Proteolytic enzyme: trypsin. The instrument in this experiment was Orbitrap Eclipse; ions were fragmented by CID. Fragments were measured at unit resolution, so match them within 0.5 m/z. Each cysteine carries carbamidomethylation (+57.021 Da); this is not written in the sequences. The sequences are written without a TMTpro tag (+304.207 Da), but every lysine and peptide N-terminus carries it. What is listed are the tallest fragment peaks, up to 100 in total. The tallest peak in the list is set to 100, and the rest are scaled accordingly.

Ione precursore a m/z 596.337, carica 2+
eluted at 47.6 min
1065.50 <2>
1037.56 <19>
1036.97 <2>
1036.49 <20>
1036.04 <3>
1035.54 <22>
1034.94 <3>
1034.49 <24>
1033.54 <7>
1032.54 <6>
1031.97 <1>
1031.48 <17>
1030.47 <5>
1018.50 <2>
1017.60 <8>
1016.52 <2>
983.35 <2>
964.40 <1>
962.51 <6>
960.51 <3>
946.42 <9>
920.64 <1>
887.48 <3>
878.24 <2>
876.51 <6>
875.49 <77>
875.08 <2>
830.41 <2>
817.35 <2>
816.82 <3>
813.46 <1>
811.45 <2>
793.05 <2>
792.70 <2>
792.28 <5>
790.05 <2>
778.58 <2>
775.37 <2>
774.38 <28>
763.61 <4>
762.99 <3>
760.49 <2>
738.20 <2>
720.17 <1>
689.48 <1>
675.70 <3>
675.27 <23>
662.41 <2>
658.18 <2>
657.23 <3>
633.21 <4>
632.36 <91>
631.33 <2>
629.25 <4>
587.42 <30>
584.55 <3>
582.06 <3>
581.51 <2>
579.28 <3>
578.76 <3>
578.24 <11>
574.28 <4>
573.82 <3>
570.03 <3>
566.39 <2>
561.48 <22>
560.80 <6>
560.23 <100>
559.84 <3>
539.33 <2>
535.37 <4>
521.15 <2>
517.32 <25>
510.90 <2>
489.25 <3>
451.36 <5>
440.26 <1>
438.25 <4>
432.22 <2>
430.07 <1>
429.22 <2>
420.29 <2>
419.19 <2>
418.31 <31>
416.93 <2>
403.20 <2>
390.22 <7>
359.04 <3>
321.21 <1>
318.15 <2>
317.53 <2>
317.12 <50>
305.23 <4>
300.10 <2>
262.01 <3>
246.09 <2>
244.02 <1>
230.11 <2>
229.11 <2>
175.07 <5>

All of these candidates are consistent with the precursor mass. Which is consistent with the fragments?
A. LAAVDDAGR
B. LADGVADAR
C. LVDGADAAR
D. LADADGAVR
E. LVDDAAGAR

C, peptide LVDGADAAR.

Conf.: almost certain
Fragment assignments: 175.07 (y1) | 229.11 (y2-17) | 317.12 (y3) | 390.22 (a1) | 418.31 (b1) | 419.19 (b1 isotope) | 489.25 (a2) | 517.32 (b2) | 560.23 (y6) | 587.42 (p-18(2+)) | 632.36 (b3) | 633.21 (b3 isotope) | 657.23 (y7-18) | 658.18 (y7-18 isotope) | 675.27 (y7) | 774.38 (y8) | 775.37 (y8 isotope) | 875.49 (b6) | 876.51 (b6 isotope) | 946.42 (b7) | 1017.60 (b8) | 1018.50 (b8 isotope)